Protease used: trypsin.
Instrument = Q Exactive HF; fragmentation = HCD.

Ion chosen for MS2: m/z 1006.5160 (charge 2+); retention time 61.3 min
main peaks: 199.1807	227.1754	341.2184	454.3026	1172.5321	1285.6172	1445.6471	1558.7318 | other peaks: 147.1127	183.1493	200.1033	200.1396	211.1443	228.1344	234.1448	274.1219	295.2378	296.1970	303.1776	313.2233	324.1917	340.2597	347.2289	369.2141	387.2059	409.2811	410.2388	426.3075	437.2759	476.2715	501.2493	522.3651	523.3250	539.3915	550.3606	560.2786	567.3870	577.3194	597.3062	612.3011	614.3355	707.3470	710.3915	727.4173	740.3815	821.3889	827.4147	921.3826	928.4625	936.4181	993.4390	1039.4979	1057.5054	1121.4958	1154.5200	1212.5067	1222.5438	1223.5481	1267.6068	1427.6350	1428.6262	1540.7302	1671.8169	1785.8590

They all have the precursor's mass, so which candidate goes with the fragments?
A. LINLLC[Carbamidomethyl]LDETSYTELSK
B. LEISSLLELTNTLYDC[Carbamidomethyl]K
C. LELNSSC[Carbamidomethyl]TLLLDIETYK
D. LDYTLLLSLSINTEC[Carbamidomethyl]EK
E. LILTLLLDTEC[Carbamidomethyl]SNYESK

Option A, LINLLC[Carbamidomethyl]LDETSYTELSK.

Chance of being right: 0.99
Peak labels:
ion	m/z
y1	147.1127
a2	199.1807
internal IN-CO	200.1396
b2	227.1754
internal IN	228.1344
y2	234.1448
internal LC[Carbamidomethyl]	274.1219
a3	313.2233
b3-NH3	324.1917
b3	341.2184
y3	347.2289
internal LLC[Carbamidomethyl]	387.2059
a4	426.3075
b4-NH3	437.2759
b4	454.3026
y4	476.2715
internal NLLC[Carbamidomethyl]	501.2493
a5	539.3915
b5-NH3	550.3606
b5	567.3870
y5	577.3194
b6-NH3	710.3915
b6	727.4173
y6	740.3815
y7	827.4147
y8	928.4625
y9-H2O	1039.4979
y9	1057.5054
y10-H2O	1154.5200
y10	1172.5321
y11-H2O	1267.6068
y11	1285.6172
y12-H2O	1427.6350
y12-NH3	1428.6262
y12	1445.6471
y13-H2O	1540.7302
y13	1558.7318
y14	1671.8169
y15	1785.8590